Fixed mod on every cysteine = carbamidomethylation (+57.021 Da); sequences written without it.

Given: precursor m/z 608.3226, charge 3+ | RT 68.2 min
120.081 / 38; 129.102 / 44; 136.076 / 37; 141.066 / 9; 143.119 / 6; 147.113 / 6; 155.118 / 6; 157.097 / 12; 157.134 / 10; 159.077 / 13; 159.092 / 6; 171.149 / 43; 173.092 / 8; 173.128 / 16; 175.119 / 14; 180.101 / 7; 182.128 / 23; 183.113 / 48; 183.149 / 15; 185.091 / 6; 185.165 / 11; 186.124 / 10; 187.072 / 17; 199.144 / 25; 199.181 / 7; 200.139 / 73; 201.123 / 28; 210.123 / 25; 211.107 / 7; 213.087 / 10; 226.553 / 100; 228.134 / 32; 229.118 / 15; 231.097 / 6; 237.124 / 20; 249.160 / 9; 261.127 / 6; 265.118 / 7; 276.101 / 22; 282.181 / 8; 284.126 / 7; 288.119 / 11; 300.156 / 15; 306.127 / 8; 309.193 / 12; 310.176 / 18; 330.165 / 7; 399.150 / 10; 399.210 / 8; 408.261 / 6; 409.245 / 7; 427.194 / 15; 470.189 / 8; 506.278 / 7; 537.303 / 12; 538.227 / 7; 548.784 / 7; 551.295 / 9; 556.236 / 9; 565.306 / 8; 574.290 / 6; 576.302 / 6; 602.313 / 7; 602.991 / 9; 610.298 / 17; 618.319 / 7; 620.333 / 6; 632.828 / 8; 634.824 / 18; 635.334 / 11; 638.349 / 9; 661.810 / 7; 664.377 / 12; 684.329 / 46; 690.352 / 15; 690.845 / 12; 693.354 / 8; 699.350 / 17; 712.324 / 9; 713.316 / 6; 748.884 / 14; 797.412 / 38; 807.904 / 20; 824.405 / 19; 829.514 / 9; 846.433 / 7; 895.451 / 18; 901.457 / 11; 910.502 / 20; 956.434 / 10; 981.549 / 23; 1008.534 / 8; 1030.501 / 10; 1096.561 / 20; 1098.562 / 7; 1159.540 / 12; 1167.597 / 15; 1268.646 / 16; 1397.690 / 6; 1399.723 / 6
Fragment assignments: a_2 at 200.139, b_2-H2O at 210.123, b_2-NH3 at 211.107, b_2 at 228.134, internal TAD at 288.119, internal DAL at 300.156, b_3-H2O at 309.193, b_3-NH3 at 310.176, internal VET at 330.165, y_7²⁺ at 399.210, b_4-H2O at 408.261, b_4-NH3 at 409.245, y_4 at 427.194, b_5-H2O at 537.303, y_5-H2O at 538.227, y_10²⁺ at 548.784, y_5 at 556.236, parent-H2O³⁺ at 602.313, y_12²⁺ at 634.824, b_6-H2O at 638.349, y_6 at 684.329, y_13-H2O²⁺ at 690.352, y_13²⁺ at 699.350, y_14²⁺ at 748.884, y_7 at 797.412, b_8-H2O at 824.405, b_9-H2O at 895.451, y_8 at 910.502, b_10-H2O at 1008.534, y_10 at 1096.561, y_11 at 1167.597, y_12 at 1268.646, y_13 at 1397.690
First choice: QVVVETADALIKEHGVD (99%)
Formula: C79H131N21O28 | Theoretical neutral mass: 1821.9472 Da | Error: -0.7 ppm | Bond coverage: 11 of 16 | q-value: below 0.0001 | From protein: Pyruvate, phosphate dikinase (Ferpe_0884, H9UBV4) | Protein positions: 725-741 | Measured neutral mass: 1821.946 Da | Order not fixed by the main ion series: Q1-V2, D8-A9, H14-D17

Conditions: Biological source: Fervidobacterium pennivorans DSM 9078. The study asks which enzymes the thermophilic anaerobe Fervidobacterium pennivorans DSM 9078 uses to degrade chicken feather keratin. Cells were grown with feather or glucose as the sole carbon source, and both the cellular proteome and the exoproteome were analysed by label-free shotgun proteomics. Sample details: strain: DSM 9078; genome: CP003260. The sample was digested using trypsin. The instrument in this experiment was Orbitrap Exploris 480.